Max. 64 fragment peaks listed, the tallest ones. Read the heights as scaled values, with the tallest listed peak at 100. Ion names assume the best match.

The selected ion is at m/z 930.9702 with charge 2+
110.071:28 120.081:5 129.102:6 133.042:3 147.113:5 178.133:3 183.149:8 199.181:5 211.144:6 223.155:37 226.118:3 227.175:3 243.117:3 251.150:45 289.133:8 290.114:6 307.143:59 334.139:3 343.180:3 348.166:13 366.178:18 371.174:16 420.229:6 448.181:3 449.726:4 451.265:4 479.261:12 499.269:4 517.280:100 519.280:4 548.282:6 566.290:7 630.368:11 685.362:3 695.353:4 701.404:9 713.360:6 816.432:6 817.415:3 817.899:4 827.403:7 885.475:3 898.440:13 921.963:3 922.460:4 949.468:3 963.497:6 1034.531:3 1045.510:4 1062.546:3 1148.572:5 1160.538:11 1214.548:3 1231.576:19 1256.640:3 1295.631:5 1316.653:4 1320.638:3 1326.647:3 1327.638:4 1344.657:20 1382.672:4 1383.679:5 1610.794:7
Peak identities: y1 +K = 147.113, y2 +C(+57.02) = 307.143, y3 +I = 420.229, y4 +P = 517.280, y5 +L = 630.368, y6 +A = 701.404, y7 +D = 816.432, y8 +F = 963.497, y9 +A = 1034.531, y10 +N = 1148.572, y11 +F = 1295.631, y12 +S = 1382.672, y14 +DL = 1610.794, b2 +HL = 251.150, b3 +D = 366.178, b4 +L = 479.261, b5 +S = 566.290, b6 +F = 713.360, b7 +N = 827.403, b8 +A = 898.440, b8++ = 449.726, b9 +F = 1045.510, b10 +D = 1160.538, b11 +A = 1231.576, b12 +L = 1344.657, y1-H2O = 129.102, y2-H2O = 289.133, y2-NH3 = 290.114, y4-H2O = 499.269, b3-H2O = 348.166, b5-H2O = 548.282, b6-H2O = 695.353, b11-NH3 = 1214.548, b12-H2O = 1326.647, b12-NH3 = 1327.638, a2 = 223.155, a4 = 451.265, a6 = 685.362, parent-H2O++ = 921.963, parent-NH3++ = 922.460, LP-CO internal = 183.149, LP internal = 211.144, AFD internal = 334.139, PIC(+57.02) internal = 371.174, NAFD internal = 448.181, immonium H = 110.071, immonium F = 120.081, immonium C(cam) = 133.042, y12 iso1 = 1383.679
Possible identities:
* HLDLSFNAFDALPIC(+57.02)K - high
PTMs: carbamidomethylation on C15
Elemental formula: C85H129N21O24S
Error: +1.0 ppm
Share of listed intensity explained: 92%
Precursor neutral mass: 1859.926 Da
Stretches of unproven order: H1-L2

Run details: Sample conditions: run type: standard. Spectra were acquired by HCD fragmentation. Sample: chemically synthesised peptides.